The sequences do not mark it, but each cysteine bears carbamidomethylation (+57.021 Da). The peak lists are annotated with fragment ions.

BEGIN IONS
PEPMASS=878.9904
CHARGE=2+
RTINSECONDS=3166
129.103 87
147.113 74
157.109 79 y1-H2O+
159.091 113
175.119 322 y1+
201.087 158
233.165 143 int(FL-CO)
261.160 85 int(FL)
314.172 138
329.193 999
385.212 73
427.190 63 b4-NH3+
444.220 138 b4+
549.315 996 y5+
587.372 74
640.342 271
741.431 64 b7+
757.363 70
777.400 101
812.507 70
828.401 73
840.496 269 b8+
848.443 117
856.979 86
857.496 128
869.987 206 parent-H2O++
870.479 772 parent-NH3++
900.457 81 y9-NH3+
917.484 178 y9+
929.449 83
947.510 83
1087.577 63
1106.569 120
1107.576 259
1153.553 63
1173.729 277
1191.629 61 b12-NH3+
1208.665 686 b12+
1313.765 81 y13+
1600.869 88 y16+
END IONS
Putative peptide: RTGEILAVPVGDGFLGR - fairly confident, 90%
Modifications: none | Theoretical neutral mass: 1755.9632 Da | Cleavages seen: 6 of 16 | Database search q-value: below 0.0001 | Source protein: ATP synthase subunit alpha (atpA, Q0RDB2) | Position in protein: 94-110 | Measured neutral mass: 1755.966 Da

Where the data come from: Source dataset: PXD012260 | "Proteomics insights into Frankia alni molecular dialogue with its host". Species: Frankia alni ACN14a. Recorded for this sample: strain: ACN14a. Digestion protease: trypsin. Measured on Q Exactive.